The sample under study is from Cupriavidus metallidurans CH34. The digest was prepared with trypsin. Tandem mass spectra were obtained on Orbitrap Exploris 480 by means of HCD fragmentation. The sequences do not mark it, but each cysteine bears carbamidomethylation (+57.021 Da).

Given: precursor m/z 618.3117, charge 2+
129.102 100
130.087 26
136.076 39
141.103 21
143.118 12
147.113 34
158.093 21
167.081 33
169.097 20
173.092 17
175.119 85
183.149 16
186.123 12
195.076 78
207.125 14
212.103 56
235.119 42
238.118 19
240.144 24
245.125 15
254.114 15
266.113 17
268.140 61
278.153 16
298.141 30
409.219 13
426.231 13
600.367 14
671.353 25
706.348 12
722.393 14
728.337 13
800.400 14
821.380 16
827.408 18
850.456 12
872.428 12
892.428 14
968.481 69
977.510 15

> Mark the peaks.
175.119: y_1 +R
409.219: y_3 +FS
671.353: y_5 +YV
800.400: y_6 +E
968.481: y_8 +PA
268.140: b_2 +[Gln->pyro-Glu]-QR
728.337: b_6
827.408: b_7 +V
158.093: y_1-NH3
245.125: y_2-NH3
240.144: a_2
298.141: PAE internal
136.076: imm(Y)

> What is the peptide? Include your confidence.
[Gln->pyro-Glu]-QRPAEYVFSR
ID confidence: 99%

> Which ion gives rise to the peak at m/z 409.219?
That peak, m/z 409.219, is y_3: the last 3 residues (FSR), charge 1+.